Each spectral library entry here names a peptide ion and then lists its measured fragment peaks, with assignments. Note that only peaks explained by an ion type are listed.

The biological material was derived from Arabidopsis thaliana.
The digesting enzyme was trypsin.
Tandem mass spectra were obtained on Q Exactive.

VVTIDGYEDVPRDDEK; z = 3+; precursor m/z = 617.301
129.103 172 y1-H2O+
130.087 159 y1-NH3+
136.076 541 Imm-Y
147.113 350 y1+
171.150 999 a2+
187.145 894 int. TI-CO
199.146 440 b2+
201.125 120 int. VT
215.141 108 int. TI
258.146 541 y2-H2O+
276.157 202 y2+
661.797 110 y11++
719.316 168 y12++
719.820 212 y12++ iso1
759.365 496 y6+
858.440 177 y7+
973.466 316 y8+
1102.505 339 y9+
1437.602 123 y12+
Posterior probability: 99%

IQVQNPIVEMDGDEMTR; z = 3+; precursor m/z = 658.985
175.120 529 y1+
242.151 509 b2+
302.102 126 int. GDE
341.220 299 b3+
536.254 480 y4+
566.297 272 b5-NH3+
583.323 999 b5+
680.374 238 b6+
708.298 807 y6+
823.329 622 y7+
954.367 509 y8+
1083.407 661 y9+
1182.485 824 y10+
Posterior probability: 99%

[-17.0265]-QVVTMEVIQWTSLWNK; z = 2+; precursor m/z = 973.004
129.103 200 y1-H2O+
130.087 58 y1-NH3+
147.113 153 y1+
159.092 136 Imm-W
173.130 50 int. VT-CO
183.114 112 a2+
201.124 70 int. VT
205.101 51 int. TM-CO
229.119 35 int. EV
233.096 197 int. TM
244.130 59 y2-NH3+
261.091 350 int. ME
261.157 487 y2+
282.182 45 a3+
301.132 39 int. WN
310.177 160 b3+
360.160 58 int. MEV
362.140 530 int. TME
393.215 999 b4-H2O+
411.226 843 b4+
430.208 48 y3-NH3+
447.237 510 y3+
461.207 190 int. VTME
488.252 35 int. WTSL
524.256 566 b5-H2O+
542.267 405 b5+
560.324 202 y4+
647.358 409 y5+
653.300 39 b6-H2O+
671.311 726 b6+
748.408 345 y6+
770.385 397 b7+
883.454 153 b8+
934.485 464 y7+
1044.529 55 y8-H2O+
1045.521 233 y8-NH3+
1062.543 249 y8+
1175.631 476 y9+
1274.693 239 y10+
1403.740 203 y11+
1534.768 55 y12+
Posterior probability: 99%